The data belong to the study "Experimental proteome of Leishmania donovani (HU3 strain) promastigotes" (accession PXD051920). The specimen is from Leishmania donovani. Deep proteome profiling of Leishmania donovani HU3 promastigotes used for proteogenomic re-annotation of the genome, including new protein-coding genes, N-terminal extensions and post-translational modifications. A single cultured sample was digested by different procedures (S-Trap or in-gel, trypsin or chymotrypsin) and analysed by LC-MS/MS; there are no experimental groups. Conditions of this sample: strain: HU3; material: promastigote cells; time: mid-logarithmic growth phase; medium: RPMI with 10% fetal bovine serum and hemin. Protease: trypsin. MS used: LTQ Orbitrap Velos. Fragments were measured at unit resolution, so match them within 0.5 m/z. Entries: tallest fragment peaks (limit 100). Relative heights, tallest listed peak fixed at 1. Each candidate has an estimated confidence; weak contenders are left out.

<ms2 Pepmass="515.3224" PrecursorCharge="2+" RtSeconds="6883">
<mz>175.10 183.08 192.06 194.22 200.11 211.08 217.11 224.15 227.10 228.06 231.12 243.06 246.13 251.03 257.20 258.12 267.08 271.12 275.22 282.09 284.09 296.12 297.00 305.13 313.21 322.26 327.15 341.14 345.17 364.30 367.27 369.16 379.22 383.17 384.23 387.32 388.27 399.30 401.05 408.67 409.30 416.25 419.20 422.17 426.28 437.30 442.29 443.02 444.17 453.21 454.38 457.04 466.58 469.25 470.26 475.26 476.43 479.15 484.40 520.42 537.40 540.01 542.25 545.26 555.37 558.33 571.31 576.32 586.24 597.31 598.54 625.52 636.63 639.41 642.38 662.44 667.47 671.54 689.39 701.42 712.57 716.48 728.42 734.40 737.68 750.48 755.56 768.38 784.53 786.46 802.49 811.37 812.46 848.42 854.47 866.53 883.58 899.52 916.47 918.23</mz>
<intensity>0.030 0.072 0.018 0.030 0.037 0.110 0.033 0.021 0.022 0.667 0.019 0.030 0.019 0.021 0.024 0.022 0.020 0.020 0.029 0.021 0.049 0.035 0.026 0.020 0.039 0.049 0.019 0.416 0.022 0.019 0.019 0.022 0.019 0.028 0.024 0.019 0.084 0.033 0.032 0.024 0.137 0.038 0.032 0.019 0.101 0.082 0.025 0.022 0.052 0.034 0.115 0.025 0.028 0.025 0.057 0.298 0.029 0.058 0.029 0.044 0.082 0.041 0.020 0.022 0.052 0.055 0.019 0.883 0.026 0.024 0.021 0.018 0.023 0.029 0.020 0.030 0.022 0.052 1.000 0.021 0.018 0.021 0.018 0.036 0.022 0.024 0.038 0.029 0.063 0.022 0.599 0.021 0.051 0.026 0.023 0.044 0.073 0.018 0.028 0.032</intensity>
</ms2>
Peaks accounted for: 275.22: y2 +QK | 388.27: y3 +I | 475.26: y4 +S | 576.32: y5 +T | 689.39: y6 +L | 802.49: y7 +I | 916.47: y8 +N | 228.06: b2 +LN | 341.14: b3 +I | 454.38: b4 +L | 555.37: b5 +T | 642.38: b6 +S | 883.58: b8 +IQ | 558.33: y5-H2O | 211.08: b2-NH3 | 437.30: b4-NH3 | 537.40: b5-H2O | 866.53: b8-NH3 | 200.11: a2 | 313.21: a3 | 426.28: a4 | 476.43: y4 M+1
Suggested sequence: LNILTSIQK
Probability: 99%
PTMs: none
Error: +7.0 ppm
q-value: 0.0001
Order taken from the database: none